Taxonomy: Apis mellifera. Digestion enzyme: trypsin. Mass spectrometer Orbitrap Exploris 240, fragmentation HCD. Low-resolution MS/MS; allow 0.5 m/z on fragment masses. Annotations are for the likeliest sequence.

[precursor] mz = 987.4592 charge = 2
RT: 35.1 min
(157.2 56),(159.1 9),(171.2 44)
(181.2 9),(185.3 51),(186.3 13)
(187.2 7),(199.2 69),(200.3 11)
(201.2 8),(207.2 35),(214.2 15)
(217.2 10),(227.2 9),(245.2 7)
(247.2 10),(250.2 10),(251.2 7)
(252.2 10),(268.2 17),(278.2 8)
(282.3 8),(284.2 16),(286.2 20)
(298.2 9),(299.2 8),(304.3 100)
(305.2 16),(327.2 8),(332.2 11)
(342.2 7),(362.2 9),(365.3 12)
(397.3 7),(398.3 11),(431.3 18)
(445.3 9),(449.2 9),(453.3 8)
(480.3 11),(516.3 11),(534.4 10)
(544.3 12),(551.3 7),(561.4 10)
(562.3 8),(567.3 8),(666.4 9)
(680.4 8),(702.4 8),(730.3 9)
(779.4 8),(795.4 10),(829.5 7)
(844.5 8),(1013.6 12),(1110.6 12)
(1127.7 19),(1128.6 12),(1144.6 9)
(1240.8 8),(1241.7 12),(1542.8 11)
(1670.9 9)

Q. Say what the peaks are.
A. 207.2 = y2+ +TS; 304.3 = y3+ +P; 185.3 = b2+ +AI; 284.2 = b3+ +V; 398.3 = b4+ +N; 561.4 = b5+ +Y; 1013.6 = b9+; 1127.7 = b10+ +N; 1240.8 = b11+ +L; 1670.9 = b15+; 286.2 = y3-H2O+; 829.5 = y8-H2O+; 544.3 = b5-NH3+; 1110.6 = b10-NH3+; 157.2 = a2+; 1128.6 = b10+ M+1

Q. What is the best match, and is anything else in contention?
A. AIVNYSDLHNLADDEPTS
How sure: 0.99
Close rivals: none in contention

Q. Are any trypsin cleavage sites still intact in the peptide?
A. No, none.